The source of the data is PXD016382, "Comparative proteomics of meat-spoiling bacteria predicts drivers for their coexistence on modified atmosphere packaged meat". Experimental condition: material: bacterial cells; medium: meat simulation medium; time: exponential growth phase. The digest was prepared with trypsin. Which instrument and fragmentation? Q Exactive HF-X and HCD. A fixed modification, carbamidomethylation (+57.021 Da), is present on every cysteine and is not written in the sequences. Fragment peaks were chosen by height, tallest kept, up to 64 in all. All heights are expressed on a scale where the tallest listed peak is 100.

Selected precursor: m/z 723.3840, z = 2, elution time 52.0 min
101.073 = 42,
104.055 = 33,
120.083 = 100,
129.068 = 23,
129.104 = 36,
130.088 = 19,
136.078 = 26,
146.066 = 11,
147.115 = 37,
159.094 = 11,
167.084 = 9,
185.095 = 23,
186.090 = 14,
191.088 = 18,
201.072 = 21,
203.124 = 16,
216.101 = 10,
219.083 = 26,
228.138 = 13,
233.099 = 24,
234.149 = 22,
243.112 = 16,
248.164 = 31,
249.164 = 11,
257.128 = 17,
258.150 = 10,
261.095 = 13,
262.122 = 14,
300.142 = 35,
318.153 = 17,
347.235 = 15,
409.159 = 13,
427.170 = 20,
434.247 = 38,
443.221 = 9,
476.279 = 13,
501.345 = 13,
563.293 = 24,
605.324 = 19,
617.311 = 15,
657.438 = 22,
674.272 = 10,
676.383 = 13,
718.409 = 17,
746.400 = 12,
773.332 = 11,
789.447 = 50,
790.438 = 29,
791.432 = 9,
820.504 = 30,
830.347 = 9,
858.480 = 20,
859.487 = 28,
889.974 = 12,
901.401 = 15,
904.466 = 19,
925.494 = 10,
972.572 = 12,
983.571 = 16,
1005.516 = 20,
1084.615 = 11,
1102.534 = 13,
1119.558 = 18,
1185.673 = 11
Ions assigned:
147.115 y_1 +K
501.345 y_4 +IQI
657.438 y_6 +GV
820.504 y_7 +Y
983.571 y_8 +Y
1084.615 y_9 +T
1185.673 y_10 +T
261.095 b_2 +EM
129.104 y_1-H2O
130.088 y_1-NH3
233.099 a_2
101.073 Imm-Q
104.055 Imm-M
136.078 Imm-Y
Proposed peptide: EMTTYYGVIQIK
P(correct): 99%
Competing matches: none
Modified residues: none
Monoisotopic mass: 1444.7272 Da
Precursor error: +18.1 ppm
Explained intensity: 26%
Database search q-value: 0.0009
From protein: LuxR family transcriptional regulator (BTBSAS_20084, A0A1D2L200)
Location: 15-26
Organism: Brochothrix thermosphacta
Order taken from the database: E1-M2, G7-V8, I9-I11
Probably co-isolated: MSVAYLDKENNIAIEELSK [z=3] - b_2 219.083, y_2 234.149, b_3 318.153, y_3 347.235, y_4 476.279, y_5 605.324, y_6 718.409, y_7 789.447